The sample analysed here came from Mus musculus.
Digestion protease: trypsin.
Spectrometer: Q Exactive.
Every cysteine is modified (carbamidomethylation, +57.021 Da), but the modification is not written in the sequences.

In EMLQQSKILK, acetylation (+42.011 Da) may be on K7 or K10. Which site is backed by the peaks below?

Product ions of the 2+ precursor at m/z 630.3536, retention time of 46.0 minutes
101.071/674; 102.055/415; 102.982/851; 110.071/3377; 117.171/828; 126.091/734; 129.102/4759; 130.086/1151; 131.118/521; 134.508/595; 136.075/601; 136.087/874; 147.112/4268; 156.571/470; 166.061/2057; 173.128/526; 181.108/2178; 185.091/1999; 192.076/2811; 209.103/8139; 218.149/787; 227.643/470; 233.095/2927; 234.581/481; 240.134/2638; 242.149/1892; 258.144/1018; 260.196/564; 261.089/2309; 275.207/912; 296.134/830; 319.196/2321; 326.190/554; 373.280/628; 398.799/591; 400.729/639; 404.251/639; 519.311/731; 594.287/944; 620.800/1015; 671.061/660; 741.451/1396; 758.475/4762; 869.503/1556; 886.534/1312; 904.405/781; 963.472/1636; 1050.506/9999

Modification site K7, peptide EMLQQSK(ac)ILK. y1 at 147.112, y2 at 260.196 and y3 at 373.280 can be explained by K7 but not by K10.

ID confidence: 99%
Assignments: Imm-Q at 101.071 | a1 at 102.055 | Imm-K(ac)-NH3 at 126.091 | y1-H2O at 129.102 | y1-NH3 at 130.086 | y1 at 147.112 | a2 at 233.095 | y2 at 260.196 | b2 at 261.089 | y3 at 373.280 | y6-NH3 at 741.451 | y6 at 758.475 | y7-NH3 at 869.503 | y7 at 886.534